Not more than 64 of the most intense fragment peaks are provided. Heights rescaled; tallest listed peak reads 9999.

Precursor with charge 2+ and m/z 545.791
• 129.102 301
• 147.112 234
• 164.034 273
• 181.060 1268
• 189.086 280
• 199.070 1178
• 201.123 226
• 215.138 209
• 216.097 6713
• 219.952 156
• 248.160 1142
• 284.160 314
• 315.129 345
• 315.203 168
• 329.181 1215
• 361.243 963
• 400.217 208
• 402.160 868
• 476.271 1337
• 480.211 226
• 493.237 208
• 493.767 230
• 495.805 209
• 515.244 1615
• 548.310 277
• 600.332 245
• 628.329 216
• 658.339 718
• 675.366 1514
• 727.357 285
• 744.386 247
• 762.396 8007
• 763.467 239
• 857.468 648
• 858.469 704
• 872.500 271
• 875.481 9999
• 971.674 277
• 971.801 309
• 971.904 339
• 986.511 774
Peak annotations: y(1) at 147.112, y(2) at 248.160, y(3) at 361.243, y(4) at 476.271, y(6) at 675.366, y(7) at 762.396, y(8) at 875.481, b(2) at 216.097, b(3) at 329.181, y(1)-H2O at 129.102, y(6)-NH3 at 658.339, y(7)-H2O at 744.386, y(8)-H2O at 857.468, y(9)-NH3 at 986.511, b(2)-NH3 at 199.070, internal-LS at 201.123, internal-IT at 215.138, internal-QAD at 315.129, internal-LSQA at 400.217, internal-SQAD at 402.160, y(8)-H2O iso1 at 858.469
Potential peptides:
* SQLSQADITK [99%]
PTMs: none; Monoisotopic mass: 1089.5666 Da; Bond coverage: 7 of 9; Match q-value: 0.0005; Protein match: Uncharacterized protein (SS50377_17737, V6LPP6); Location: 759-768; Protein's organism: Spironucleus salmonicida; Order not shown by the fragments: S1-Q2, Q5-A6

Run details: The material is from Spironucleus salmonicida. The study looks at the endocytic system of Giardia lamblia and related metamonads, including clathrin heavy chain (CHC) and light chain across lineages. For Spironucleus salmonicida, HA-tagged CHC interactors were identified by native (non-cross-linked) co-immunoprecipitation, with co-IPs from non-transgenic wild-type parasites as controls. The sample: extract: native anti-HA co-immunoprecipitation eluate. Proteolysis: trypsin. The data come from Orbitrap Fusion Lumos.